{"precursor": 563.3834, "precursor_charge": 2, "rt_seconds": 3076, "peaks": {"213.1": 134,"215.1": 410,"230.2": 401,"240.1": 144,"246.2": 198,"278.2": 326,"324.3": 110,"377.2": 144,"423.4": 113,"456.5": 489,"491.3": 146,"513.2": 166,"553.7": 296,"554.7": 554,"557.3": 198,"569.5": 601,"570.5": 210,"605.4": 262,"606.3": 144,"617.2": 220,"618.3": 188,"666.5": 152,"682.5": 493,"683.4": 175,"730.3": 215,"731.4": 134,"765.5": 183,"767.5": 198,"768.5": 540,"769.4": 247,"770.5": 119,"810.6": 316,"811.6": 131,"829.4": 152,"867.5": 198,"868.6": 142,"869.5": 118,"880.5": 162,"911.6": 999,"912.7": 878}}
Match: TITKLPILVK
Confidence: confident, 99%
Also possible: none close
PTMs: none; Formula: C54H100N12O13; Share of listed intensity explained: 48%; Cleavages seen: 7 of 9; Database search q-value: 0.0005; Neutral mass: 1124.752 Da; Residues whose order the peaks leave open: P6-I7, V9-K10
Peaks accounted for: 246.2: y2; 569.5: y5; 682.5: y6; 810.6: y7; 911.6: y8; 456.5: y8(2+); 513.2: y9(2+); 215.1: b2; 557.3: b5; 767.5: b7; 880.5: b8; 554.7: p-H2O(2+); 570.5: y5 isotope; 683.4: y6 isotope; 811.6: y7 isotope

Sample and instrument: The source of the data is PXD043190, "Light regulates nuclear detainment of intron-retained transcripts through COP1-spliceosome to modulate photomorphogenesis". In terms of species, the sample is from Arabidopsis thaliana. Sample conditions: genotype: DCS5 overexpression (YFP tag); treatment: immunoprecipitation bait DCS5 (YFP tag). Protein cleavage by trypsin. Peptides were fragmented with HCD and the spectra were recorded on Orbitrap Fusion. Fragment masses are of low resolution, good to about 0.5 m/z.